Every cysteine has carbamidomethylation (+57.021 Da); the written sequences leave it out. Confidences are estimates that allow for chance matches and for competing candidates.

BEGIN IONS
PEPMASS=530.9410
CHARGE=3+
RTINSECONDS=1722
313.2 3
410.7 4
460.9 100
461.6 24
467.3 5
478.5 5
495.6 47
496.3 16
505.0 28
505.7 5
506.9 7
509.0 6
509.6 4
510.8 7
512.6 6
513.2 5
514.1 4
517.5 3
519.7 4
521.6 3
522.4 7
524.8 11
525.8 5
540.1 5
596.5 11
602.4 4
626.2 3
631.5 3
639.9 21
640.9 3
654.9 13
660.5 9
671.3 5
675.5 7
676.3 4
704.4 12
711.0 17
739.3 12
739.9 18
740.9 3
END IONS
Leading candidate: LGAASISTLHAFCSR
ID confidence: high
Modifications: only the fixed ones
Calculated mass: 1589.7984 Da
Error: +1.7 ppm
Protein match: ATP-dependent helicase/nuclease subunit A (addA, A0ABT5UPG0)
Residues: 92-106
Taxon: Eubacterium limosum
Annotation:
313.2: b4
496.3: y8++
513.2: b6
596.5: y10++
639.9: y11++
675.5: y12++
711.0: y13++
739.3: y14++

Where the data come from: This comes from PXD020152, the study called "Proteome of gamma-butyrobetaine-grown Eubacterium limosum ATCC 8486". The analysed material came from Eubacterium limosum. Experimental condition: strain: ATCC 8486; genome: CP019962.1; material: cells; treatment: gamma-butyrobetaine as growth substrate; dose: 50 mM; medium: defined anaerobic low salt medium. The proteins underwent trypsin digestion. Measurements were performed with Orbitrap Fusion as the instrument. The fragment scans are low resolution (about ±0.5 m/z).